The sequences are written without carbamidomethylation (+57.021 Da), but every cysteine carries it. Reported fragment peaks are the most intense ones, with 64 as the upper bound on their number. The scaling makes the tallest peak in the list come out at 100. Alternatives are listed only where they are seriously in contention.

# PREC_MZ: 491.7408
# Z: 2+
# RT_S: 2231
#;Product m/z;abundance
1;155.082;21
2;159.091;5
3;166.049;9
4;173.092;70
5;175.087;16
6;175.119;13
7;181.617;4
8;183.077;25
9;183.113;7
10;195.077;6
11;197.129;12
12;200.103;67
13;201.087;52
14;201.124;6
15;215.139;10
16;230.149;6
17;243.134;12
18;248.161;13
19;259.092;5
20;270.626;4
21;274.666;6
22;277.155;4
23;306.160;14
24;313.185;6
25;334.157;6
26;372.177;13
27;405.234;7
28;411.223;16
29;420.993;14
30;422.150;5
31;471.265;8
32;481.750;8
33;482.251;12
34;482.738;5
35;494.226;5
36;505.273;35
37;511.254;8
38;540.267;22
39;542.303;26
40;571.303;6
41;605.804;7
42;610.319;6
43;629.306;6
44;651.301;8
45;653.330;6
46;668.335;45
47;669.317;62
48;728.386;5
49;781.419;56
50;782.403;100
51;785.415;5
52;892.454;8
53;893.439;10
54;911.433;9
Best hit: AEIEEYTK
Est. probability: 0.99
Modifications: none
Calculated mass: 981.4655 Da
Matched intensity: 47%
Protein: Lon protease (lon, O66605)
Position in protein: 259-266
Species: Aquifex aeolicus
Measured neutral mass: 981.467 Da
Annotation:
| m/z | ion |
|---|---|
| 248.161 | y2 |
| 411.223 | y3 |
| 540.267 | y4 |
| 669.317 | y5 |
| 782.403 | y6 |
| 911.433 | y7 |
| 201.087 | b2 |
| 230.149 | y2-H2O |
| 651.301 | y5-H2O |
| 893.439 | y7-H2O |
| 183.077 | b2-H2O |
| 173.092 | a2 |
| 482.738 | prec-H2O(2+) |
| 215.139 | internal-EI-CO |
| 243.134 | internal-EI |
| 259.092 | internal-EE |
| 372.177 | internal-EIE |

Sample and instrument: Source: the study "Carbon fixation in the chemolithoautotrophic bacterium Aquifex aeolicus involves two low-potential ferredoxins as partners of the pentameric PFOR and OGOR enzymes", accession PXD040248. Source organism: Aquifex aeolicus. The sample: strain: VF5; material: cells; medium: SME mineral medium with H2/CO2 and thiosulfate; time: late exponential phase; extract: soluble fraction. Proteins were proteolysed with trypsin. Spectra from Q Exactive, fragmentation method HCD.